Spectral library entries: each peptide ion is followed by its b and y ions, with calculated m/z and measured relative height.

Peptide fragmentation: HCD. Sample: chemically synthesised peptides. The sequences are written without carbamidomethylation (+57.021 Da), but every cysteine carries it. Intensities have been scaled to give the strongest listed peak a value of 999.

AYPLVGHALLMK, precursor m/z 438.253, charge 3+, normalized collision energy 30
147.113	555	y1
235.108	396	b2
278.153	378	y2
356.712	249	y6++
385.223	330	y7++
391.237	214	y3
434.757	562	y8++
491.299	572	y9++
504.321	259	y4
539.826	772	y10++
575.359	480	y5
712.417	164	y6
769.439	855	y7
868.507	999	y8
981.591	276	y9

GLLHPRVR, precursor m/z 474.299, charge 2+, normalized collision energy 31
171.113	102	b2
175.119	598	y1
332.704	226	y5++
389.246	682	y6++
421.256	166	b4
527.341	999	y4
664.400	168	y5

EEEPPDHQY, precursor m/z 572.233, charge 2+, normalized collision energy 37
182.081	67	y1
259.092	351	b2
310.140	193	y2
330.143	56	y5++
378.669	355	y6++
388.135	20	b3
447.199	685	y3
562.226	92	y4
659.278	546	y5
756.331	999	y6
885.374	11	y7
962.385	3	b8

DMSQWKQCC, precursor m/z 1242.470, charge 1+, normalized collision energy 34
179.048	352	y1
247.075	784	b2
334.107	271	b3
339.079	388	y2
462.165	491	b4
467.138	228	y3
595.233	999	y4
648.245	554	b5
776.340	57	b6
781.312	396	y5
904.398	534	b7
909.371	30	y6
996.403	62	y7
1064.429	123	b8
1127.443	34	y8

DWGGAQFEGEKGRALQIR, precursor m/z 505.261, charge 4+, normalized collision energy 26
175.119	5	y1
288.203	2	y2
302.114	92	b2
359.135	8	b3
376.560	3	y10+++
407.256	4	y7++
468.597	12	y12+++
471.304	7	y8++
511.283	28	y13+++
534.962	42	y14+++
553.969	118	y15+++
564.336	33	y10++
572.976	999	y16+++
628.857	42	y11++
635.003	10	y17+++
702.391	81	y12++
766.421	12	y13++

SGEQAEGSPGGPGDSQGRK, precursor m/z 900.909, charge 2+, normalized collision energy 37
145.061	68	b2
274.103	220	b3
303.214	18	y2
360.235	58	y3
402.162	124	b4
451.228	12	y9++
473.199	133	b5
479.739	14	y10++
488.294	37	y4
528.265	160	y11++
571.781	17	y12++
575.326	473	y5
602.242	36	b6
659.263	20	b7
664.813	16	y14++
690.353	38	y6
700.332	31	y15++
746.295	27	b8
747.374	24	y7
764.361	10	y16++
844.427	192	y8
901.449	187	y9
958.470	128	y10
1054.444	9	b12
1055.523	999	y11
1142.555	155	y12
1199.576	443	y13
1328.619	204	y14
1399.656	155	y15

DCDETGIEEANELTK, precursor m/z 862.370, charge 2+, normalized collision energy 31
147.113	301	y1
248.160	253	y2
276.065	664	b2
361.245	146	y3
391.092	611	b3
490.287	122	y4
520.134	274	b4
604.330	223	y5
621.182	97	b5
675.367	364	y6
678.204	164	b6
791.288	53	b7
804.410	432	y7
933.452	999	y8
1046.536	311	y9
1103.558	974	y10
1204.606	638	y11
1333.648	201	y12
1448.675	257	y13

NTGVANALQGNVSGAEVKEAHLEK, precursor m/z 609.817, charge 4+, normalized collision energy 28
147.113	57	y1
216.098	244	b2
273.119	37	b3
276.155	28	y2
299.171	28	y5++
372.188	64	b4
443.225	35	b5
477.274	20	y8++
526.298	31	y4
557.268	123	b6
565.960	46	y16+++
603.655	108	y17+++
605.825	164	y11++
628.305	358	b7
649.341	380	y12++
698.875	149	y13++
726.378	41	y6
741.389	63	b8
755.897	171	y14++
784.407	999	y15++
848.437	660	y16++
904.979	82	y17++
940.497	44	y18++
1210.643	39	y11
1297.675	45	y12

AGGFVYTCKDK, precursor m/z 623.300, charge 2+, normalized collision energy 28
129.066	47	b2
147.113	200	y1
186.087	116	b3
333.156	370	b4
390.235	45	y3
432.224	232	b5
457.226	78	y7++
530.760	190	y8++
550.265	204	y4
559.271	455	y9++
587.782	379	y10++
595.287	69	b6
651.313	326	y5
814.376	999	y6
913.445	521	y7
1060.513	63	y8
1099.488	83	b10

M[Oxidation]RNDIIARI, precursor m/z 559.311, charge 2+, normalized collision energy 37
132.102	119	y1
267.110	39	b4++
288.203	117	y2
304.144	49	b2
359.240	445	y3
472.324	999	y4
485.793	394	y8++
493.764	192	b8++
533.214	500	b4
585.408	966	y5
646.298	410	b5
700.435	335	y6
759.382	237	b6
814.478	915	y7
830.419	124	b7